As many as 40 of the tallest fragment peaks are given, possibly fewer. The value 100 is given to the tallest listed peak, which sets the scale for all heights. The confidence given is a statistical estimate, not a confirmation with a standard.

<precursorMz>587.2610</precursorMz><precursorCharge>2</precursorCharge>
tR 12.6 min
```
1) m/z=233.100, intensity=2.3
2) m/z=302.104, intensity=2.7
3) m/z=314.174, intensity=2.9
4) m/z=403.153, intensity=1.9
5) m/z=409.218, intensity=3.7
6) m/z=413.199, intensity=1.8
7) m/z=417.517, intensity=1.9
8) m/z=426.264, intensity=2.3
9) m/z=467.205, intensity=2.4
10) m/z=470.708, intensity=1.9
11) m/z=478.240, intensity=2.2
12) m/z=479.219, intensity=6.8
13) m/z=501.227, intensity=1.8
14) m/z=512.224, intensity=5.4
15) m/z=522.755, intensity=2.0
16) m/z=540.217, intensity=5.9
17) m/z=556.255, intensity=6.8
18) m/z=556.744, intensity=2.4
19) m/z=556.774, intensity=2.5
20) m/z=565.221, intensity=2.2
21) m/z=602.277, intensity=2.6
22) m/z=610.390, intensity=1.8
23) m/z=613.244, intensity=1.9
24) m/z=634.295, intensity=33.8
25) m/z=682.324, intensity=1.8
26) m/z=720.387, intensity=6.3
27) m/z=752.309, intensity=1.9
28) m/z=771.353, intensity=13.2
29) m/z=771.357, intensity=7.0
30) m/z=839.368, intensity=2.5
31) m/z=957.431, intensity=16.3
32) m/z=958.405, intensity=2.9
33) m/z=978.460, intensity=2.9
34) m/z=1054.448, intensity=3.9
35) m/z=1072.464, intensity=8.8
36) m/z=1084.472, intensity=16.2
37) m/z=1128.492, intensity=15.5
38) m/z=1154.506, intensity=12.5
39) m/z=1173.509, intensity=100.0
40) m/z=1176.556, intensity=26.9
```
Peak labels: b3 (403.153) | y7-NH3²⁺ (470.708) | y7²⁺ (479.219) | a4 (512.224) | b4 (540.217) | y5 (634.295) | y6 (771.357) | b7 (839.368) | y7 (957.431) | y8-H2O (1054.448) | y8 (1072.464) | prec (1173.509)
Proposed peptide: TDWHGLEC[Carbamidomethyl]R [0.90]
Molecular formula: C49H72N16O16S; Mass error: +3.5 ppm; Intensity explained: 57%; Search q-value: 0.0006; Protein's organism: Akkermansia muciniphila; Peptide ends: one end was not made by the enzyme; Stretches of unproven order: G5-E7, C8-R9

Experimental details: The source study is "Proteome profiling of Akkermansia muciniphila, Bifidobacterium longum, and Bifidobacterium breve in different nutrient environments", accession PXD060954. Origin (species): Akkermansia muciniphila ATCC BAA-835. Experimental condition: strain: ATCC BAA-835; treatment: monoculture; medium: BHI base medium; material: cell pellet; time: 24 h. Protease for the digest: trypsin. Acquisition was done on timsTOF Pro.